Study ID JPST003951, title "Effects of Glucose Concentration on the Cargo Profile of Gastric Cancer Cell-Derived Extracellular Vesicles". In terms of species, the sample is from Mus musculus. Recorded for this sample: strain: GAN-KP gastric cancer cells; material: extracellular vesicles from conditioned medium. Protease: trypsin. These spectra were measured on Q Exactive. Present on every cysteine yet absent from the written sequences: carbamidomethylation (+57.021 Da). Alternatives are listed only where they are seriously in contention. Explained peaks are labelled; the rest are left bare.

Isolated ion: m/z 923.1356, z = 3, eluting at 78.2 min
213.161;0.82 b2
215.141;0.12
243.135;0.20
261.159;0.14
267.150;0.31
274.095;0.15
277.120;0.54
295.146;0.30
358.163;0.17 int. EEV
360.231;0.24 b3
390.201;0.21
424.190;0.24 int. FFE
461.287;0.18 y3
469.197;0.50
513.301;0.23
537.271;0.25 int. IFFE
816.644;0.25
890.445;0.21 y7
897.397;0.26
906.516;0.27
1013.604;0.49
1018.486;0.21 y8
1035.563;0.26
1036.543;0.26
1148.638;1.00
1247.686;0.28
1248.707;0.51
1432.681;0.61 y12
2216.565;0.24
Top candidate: VIFFELILDNMGEEVQGQEDWKK
Estimated confidence: 0.90
Modified residues: none; Monoisotopic mass: 2766.3575 Da; Precursor mass error: +9.9 ppm; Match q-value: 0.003; Taxon: Mus musculus; Measured neutral mass: 2766.385 Da